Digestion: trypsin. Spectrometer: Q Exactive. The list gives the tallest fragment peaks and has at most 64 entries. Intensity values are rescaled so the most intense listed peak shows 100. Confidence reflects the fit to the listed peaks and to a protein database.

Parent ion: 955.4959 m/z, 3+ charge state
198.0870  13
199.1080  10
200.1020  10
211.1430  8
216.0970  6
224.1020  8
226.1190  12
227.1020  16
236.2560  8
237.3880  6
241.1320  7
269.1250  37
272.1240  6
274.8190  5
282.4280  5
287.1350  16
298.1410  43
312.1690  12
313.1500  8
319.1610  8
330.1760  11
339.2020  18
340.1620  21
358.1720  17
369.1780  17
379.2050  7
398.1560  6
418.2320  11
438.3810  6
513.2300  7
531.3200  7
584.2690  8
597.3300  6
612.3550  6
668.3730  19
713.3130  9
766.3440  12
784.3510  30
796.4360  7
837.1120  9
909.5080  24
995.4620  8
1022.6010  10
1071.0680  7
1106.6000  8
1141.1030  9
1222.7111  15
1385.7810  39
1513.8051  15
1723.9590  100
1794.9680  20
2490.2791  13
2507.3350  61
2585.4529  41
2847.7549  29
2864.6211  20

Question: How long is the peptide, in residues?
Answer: 29 amino acid residues.

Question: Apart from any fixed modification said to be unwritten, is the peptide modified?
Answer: No, none to report.

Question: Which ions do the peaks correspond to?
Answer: y3 at 319.16 | y4 at 418.23 | y5 at 531.32 | y6 at 668.37 | y7 at 796.44 | y8 at 909.51 | y9 at 1022.60 | y11 at 1222.71 | y12 at 1385.78 | y15 at 1723.96 | y22²⁺ at 1141.10 | y24 at 2507.34 | b3 at 200.10 | b4 at 287.14 | b5 at 358.17 | b7 at 584.27 | y24-NH3 at 2490.28 | b4-H2O at 269.13 | b5-H2O at 340.16 | a5 at 330.18 | internal-GAS-H2O at 198.09 | internal-PE-CO at 199.11 | internal-PL at 211.14 | internal-GAS at 216.10 | internal-PE at 227.10 | internal-EAA at 272.12 | internal-APE at 298.14 | internal-PLQ at 339.20 | internal-APEA at 369.18 | internal-PEAAGS at 513.23

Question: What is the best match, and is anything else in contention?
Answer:
- AGASAPEAAGSAEAPLQYSLLLQHLVGDK (confidence 99%)

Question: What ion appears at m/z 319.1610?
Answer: At m/z 319.1610 the ion is y3, which denotes the last 3 residues (GDK), charge 1+.

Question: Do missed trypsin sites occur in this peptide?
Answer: The peptide contains none.